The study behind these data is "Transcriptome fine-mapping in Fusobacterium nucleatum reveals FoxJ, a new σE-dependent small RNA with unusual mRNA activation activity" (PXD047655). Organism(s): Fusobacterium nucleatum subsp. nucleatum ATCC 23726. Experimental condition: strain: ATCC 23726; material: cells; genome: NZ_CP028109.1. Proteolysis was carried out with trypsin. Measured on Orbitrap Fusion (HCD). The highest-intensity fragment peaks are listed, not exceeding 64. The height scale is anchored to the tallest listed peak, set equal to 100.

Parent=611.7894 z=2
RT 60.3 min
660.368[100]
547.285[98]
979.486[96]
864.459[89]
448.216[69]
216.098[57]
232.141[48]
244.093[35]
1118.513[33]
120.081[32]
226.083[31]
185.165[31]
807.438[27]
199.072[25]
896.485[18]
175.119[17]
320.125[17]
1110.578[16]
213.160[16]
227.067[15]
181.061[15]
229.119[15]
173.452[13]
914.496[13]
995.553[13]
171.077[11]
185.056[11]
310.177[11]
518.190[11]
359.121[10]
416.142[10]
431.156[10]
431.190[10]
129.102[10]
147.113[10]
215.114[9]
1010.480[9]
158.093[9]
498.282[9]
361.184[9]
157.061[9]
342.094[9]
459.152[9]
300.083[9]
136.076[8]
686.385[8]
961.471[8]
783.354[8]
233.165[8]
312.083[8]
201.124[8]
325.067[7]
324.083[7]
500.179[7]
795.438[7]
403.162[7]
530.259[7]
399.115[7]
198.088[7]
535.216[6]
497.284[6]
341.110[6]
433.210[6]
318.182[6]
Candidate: NEDGFIVSEGR, probability 99%
Monoisotopic mass: 1221.5626 Da; Precursor mass error: +1.4 ppm; Matched intensity: 70%; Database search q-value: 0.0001; Source protein: Uncharacterized protein (HMPREF0397_0711, D5RBX6); Residues: 107-117; Observed mass: 1221.564 Da; Residues the ladder does not order: N1-E2
Annotated peaks: [(120.08, "imm(F)"), (158.09, "y1-NH3"), (175.12, "y1"), (185.17, "int(IV-CO)"), (213.16, "int(IV)"), (215.11, "y2-NH3"), (216.10, "a2"), (226.08, "b2-H2O"), (227.07, "b2-NH3"), (232.14, "y2"), (244.09, "b2"), (318.18, "int(GFI)"), (320.13, "int(DGF)"), (341.11, "b3-H2O"), (342.09, "b3-NH3"), (359.12, "b3"), (361.18, "y3"), (399.12, "b4-NH3"), (416.14, "b4"), (431.19, "y4-NH3"), (433.21, "int(DGFI)"), (448.22, "y4"), (530.26, "y5-NH3"), (547.29, "y5"), (660.37, "y6"), (807.44, "y7"), (864.46, "y8"), (961.47, "y9-H2O"), (979.49, "y9")]